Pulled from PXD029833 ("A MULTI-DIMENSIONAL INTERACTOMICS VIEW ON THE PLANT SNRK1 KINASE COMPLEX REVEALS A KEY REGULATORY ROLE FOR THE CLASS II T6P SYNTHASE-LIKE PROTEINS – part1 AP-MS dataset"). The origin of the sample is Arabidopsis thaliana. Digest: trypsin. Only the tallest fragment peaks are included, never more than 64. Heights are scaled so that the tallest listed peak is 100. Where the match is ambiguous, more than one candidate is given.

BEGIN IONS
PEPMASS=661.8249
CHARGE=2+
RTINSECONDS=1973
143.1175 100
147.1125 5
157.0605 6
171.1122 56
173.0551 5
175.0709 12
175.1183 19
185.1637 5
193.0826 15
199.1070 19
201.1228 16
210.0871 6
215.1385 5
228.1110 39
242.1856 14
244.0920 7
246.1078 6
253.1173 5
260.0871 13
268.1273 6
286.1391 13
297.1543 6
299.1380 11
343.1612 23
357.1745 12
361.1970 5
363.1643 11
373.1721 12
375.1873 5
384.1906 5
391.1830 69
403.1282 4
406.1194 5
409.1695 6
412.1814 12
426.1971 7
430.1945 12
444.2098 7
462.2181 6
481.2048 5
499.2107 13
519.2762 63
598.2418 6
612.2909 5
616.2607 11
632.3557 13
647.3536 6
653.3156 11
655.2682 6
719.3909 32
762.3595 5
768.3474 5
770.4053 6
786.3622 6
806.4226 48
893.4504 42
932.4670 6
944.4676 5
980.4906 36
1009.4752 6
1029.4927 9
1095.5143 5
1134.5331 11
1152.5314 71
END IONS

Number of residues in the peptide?
Its length is 14 residues.

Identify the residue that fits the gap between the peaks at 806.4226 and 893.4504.
Peak-to-peak difference 87.0278; matches serine (S), residue mass 87.0320.

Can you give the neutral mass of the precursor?
With 1.00728 as the proton mass, (m/z − 1.00728) × 2 = 1321.635 Da.

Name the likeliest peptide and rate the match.
- GLGDSSSSLKPTSS	confident, 99%

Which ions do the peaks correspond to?
143.12  a2
1152.53  y12
391.18  y4
519.28  y5
171.11  b2
806.42  y8
893.45  y9
980.49  y10
719.39  y7
343.16  b4
199.11  int. PT
201.12  int. SL
193.08  y2
242.19  int. LK
260.09  int. GDS
499.21  b6-H2O
286.14  int. LGD
632.36  y6
175.07  y2-H2O
430.19  b5
373.17  y4-H2O
412.18  b5-H2O
1134.53  y12-H2O
653.32  precursor-NH3(2+)
932.47  b10
786.36  b9-H2O
1095.51  y11
173.06  int. GD
375.19  int. SSSL

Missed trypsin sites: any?
Missed sites: 0.